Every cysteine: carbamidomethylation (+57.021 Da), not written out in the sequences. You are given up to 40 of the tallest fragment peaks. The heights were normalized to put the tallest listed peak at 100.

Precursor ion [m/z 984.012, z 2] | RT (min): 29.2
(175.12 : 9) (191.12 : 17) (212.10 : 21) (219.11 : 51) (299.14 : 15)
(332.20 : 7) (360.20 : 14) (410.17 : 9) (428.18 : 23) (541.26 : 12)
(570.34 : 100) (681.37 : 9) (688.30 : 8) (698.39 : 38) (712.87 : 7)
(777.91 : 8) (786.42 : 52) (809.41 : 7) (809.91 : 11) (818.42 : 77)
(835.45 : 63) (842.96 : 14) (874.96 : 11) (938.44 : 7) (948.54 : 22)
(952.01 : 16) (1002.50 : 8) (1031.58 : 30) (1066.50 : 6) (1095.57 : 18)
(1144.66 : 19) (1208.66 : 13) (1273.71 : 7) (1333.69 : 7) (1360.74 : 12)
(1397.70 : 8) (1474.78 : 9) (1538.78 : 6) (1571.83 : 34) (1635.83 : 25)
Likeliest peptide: FALPNSEIM(ox)IHQPLGGAR
Assignment confidence: very strong, 99%
Formula: C87H139N25O25S
Calculated monoisotopic mass: 1966.0095 Da
Backbone bonds with an ion: 12 of 17
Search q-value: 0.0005
Source protein: ATP-dependent Clp protease proteolytic subunit (clpP, A3DJ10)
Protein positions: 113-130
Species: Acetivibrio thermocellus
Precursor neutral mass: 1966.009 Da
Stretches of unproven order: F1-A2, S6-E7, P13-L14, G15-A17
What each peak is:
175.12 → y1
360.20 → y4
570.34 → y6
698.39 → y7
835.45 → y8
948.54 → y9
1095.57 → y10
1208.66 → y11
712.87 → y13++
1538.78 → y14
1635.83 → y15
818.42 → y15++
874.96 → y16++
219.11 → b2
332.20 → b3
1397.70 → b12
681.37 → y7-NH3
1031.58 → y10-CH4SO
1144.66 → y11-CH4SO
1273.71 → y12-CH4SO
1360.74 → y13-CH4SO
1474.78 → y14-CH4SO
1571.83 → y15-CH4SO
786.42 → y15-CH4SO++
809.41 → y15-H2O++
809.91 → y15-NH3++
842.96 → y16-CH4SO++
1333.69 → b12-CH4SO
191.12 → a2
952.01 → precursor-CH4SO++
212.10 → int PN
299.14 → int PNS
428.18 → int PNSE
541.26 → int PNSEI
688.30 → int PNSEIM(ox)

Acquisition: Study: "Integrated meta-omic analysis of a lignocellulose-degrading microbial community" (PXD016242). Conditions of this sample: organism: SEM1b microbial consortium (Ruminiclostridium thermocellum, Coprothermobacter proteolyticus, Methanothermobacter thermautotrophicus and others); material: cells from culture; medium: spruce cellulose medium; time: 13 h. The peptides result from digestion with trypsin. Instrument: Q Exactive, HCD.